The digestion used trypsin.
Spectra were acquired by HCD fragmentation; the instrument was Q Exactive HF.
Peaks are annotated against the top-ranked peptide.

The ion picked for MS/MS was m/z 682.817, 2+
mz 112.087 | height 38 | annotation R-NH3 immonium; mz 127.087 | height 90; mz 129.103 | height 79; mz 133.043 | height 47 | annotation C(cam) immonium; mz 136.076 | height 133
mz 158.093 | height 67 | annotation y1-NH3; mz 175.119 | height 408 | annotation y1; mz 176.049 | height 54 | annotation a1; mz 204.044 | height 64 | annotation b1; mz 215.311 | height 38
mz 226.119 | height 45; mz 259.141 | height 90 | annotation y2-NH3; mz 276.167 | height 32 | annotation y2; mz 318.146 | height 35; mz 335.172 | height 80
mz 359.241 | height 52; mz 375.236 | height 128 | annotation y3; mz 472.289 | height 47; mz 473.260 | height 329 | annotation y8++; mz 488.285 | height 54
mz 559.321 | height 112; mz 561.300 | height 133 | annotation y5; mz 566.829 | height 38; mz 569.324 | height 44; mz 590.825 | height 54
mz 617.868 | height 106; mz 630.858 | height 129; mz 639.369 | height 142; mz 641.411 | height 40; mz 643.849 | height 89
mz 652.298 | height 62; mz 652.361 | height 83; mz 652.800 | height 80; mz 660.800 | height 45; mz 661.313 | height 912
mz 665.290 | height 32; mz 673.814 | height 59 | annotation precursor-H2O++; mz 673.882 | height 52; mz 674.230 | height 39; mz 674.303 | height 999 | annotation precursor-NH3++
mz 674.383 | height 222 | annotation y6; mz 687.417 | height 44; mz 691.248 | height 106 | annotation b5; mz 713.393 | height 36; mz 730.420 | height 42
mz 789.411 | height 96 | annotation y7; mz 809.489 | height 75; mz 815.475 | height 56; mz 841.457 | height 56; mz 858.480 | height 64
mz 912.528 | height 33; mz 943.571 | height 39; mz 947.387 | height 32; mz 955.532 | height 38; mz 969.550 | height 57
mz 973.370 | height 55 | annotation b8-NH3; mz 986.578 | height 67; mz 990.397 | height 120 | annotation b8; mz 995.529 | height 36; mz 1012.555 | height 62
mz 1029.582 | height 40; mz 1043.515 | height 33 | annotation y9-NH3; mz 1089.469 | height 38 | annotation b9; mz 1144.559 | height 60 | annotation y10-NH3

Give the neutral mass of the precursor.
The calculation (m/z − 1.00728) × 2 returns 1363.619 Da.

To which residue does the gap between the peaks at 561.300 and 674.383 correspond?
gap=113.083; residue=leucine or isoleucine (L/I); residue mass=113.084

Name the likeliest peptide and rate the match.
[Carbamyl]-C[Carbamidomethyl]TDRDIGEVTR, probability 0.90

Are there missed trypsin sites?
1, on the C-terminal side of R4.